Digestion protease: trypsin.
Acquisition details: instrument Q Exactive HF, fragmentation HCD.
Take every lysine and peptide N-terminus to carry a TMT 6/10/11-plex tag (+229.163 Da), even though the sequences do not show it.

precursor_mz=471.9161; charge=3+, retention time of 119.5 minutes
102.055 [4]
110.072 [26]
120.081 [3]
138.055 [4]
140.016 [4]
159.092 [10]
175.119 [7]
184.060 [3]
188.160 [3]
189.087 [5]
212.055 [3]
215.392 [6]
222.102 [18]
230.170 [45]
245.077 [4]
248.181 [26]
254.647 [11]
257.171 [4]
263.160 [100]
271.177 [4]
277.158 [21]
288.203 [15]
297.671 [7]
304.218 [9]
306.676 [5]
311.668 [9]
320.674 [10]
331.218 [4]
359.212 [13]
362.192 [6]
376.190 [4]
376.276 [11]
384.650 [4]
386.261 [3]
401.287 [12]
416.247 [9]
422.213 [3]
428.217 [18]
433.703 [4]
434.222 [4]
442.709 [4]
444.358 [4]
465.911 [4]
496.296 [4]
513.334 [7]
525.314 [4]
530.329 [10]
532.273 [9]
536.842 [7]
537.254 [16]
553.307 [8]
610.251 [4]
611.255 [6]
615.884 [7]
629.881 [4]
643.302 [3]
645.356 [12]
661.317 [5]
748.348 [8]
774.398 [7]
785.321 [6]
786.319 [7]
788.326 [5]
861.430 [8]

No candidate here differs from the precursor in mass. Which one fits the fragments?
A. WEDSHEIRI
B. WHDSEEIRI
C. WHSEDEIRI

Candidate C: WHSEDEIRI.

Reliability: confident, 99%
Peak labels: 102.055 imm(E) | 110.072 imm(H) | 159.092 imm(W) | 230.170 whole tag | 271.177 y2-NH3 | 277.158 b2²⁺ | 288.203 y2 | 311.668 b3-H2O²⁺ | 320.674 b3²⁺ | 376.190 b4-H2O²⁺ | 401.287 y3 | 416.247 b1 | 422.213 y7-H2O²⁺ | 433.703 b5-H2O²⁺ | 442.709 b5²⁺ | 465.911 precursor-H2O³⁺ | 525.314 a2 | 530.329 y4 | 553.307 b2 | 645.356 y5 | 774.398 y6 | 861.430 y7